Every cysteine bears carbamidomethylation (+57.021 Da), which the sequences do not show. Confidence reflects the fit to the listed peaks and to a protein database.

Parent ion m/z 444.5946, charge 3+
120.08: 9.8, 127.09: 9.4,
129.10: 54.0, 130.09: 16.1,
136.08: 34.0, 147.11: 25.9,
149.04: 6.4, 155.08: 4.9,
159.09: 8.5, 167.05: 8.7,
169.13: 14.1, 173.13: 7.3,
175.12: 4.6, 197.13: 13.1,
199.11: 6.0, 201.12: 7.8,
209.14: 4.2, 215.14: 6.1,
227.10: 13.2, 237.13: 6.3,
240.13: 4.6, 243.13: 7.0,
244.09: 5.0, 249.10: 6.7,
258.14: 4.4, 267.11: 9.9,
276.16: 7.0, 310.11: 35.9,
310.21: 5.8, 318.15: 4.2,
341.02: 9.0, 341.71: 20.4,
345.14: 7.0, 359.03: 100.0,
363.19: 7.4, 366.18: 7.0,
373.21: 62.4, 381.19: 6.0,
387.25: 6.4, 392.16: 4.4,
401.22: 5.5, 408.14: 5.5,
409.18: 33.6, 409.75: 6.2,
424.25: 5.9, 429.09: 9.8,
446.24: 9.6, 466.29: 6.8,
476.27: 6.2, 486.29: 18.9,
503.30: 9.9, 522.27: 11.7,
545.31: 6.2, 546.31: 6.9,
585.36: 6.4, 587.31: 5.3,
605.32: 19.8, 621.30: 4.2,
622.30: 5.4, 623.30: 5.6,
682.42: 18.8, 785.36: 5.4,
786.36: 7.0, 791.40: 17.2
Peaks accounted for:
129.10 y1-H2O
130.09 y1-NH3
147.11 y1
258.14 y2-H2O
276.16 y2
310.11 b2
310.21 internal-PVI
341.71 y6++
373.21 y3
381.19 a3
387.25 y10+++
409.18 b3
486.29 y4
522.27 b4
585.36 y5
682.42 y6
Call: (carb)-EHVIKPVIPEK
Chance of being right: 80%

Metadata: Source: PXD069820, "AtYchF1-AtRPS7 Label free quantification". The sample was prepared from Arabidopsis thaliana. The proteins were cleaved with trypsin. Instrument used: Orbitrap Fusion Lumos. Fragmentation used: HCD.